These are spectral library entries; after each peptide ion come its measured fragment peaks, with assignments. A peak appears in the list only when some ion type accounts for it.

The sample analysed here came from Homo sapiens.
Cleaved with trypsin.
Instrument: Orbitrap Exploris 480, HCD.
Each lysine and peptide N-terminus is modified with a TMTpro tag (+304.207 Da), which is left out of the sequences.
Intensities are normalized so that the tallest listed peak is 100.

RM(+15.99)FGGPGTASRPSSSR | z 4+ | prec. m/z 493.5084
112.087 2 immonium R-NH3
120.081 4 immonium F
158.092 1 y1-NH3
175.119 4 y1
231.161 2 b1 2+
267.137 2 y5 2+
368.191 2 y11 3+
424.222 3 y8 2+
436.214 1 y4
477.508 100 precursor-CH4SO 4+
477.757 35 precursor-CH4SO 4+ M+1
503.256 3 y10 2+
533.267 10 y5
551.782 5 y11 2+
562.796 1 b8 2+
580.293 4 y12 2+
608.804 6 y13 2+
682.337 4 y14 2+
759.373 2 y7-NH3
Confidence: confident

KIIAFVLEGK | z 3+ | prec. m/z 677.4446
120.080 7 immonium F
305.212 10 whole tag
369.259 18 b1 2+
425.800 31 b2 2+
451.316 12 y1
482.342 43 b3 2+
508.337 50 y2
517.860 69 b4 2+
591.394 100 b5 2+
619.370 6 y3-H2O
637.378 44 y3
640.927 76 b6 2+
697.469 25 b7 2+
737.511 7 b1
750.461 54 y4
761.990 17 b8 2+
849.529 21 y5
850.594 5 b2
963.675 7 b3
996.596 19 y6
1034.712 8 b4
1067.634 19 y7
1180.715 8 y8
1181.787 7 b5
1280.848 8 b6
1293.800 6 y9
1393.930 5 b7
Confidence: confident